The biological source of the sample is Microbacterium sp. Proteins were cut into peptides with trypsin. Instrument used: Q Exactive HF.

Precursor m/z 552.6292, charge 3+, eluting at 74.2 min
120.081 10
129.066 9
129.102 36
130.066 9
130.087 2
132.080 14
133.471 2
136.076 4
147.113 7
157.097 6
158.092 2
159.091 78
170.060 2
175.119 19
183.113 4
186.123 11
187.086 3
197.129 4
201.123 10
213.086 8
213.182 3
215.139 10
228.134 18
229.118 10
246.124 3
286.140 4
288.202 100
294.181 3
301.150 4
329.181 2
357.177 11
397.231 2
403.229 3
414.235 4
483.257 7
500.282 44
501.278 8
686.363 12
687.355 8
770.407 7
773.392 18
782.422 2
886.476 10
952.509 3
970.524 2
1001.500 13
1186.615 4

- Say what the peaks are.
  288.20 = y2 | 159.09 = immonium W | 500.28 = y4 | 129.10 = internal-GV-CO | 175.12 = y1 | 773.39 = y6 | 228.13 = b3 | 1001.50 = y8 | 686.36 = y5 | 357.18 = b4 | 186.12 = internal-GK | 886.48 = y7 | 201.12 = internal-IS | 229.12 = internal-VE | 129.07 = b2 | 213.09 = internal-PD | 483.26 = y4-NH3 | 770.41 = b8 | 157.10 = internal-GV | 1186.62 = y10 | 183.11 = internal-IS-H2O | 301.15 = internal-GKD | 414.24 = internal-IGKD | 286.14 = internal-GVE | 403.23 = y3 | 952.51 = b10-H2O | 158.09 = y1-NH3 | 970.52 = b10 | 329.18 = a4

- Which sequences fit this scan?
  * AGVEIGKDISWPDLR (99%)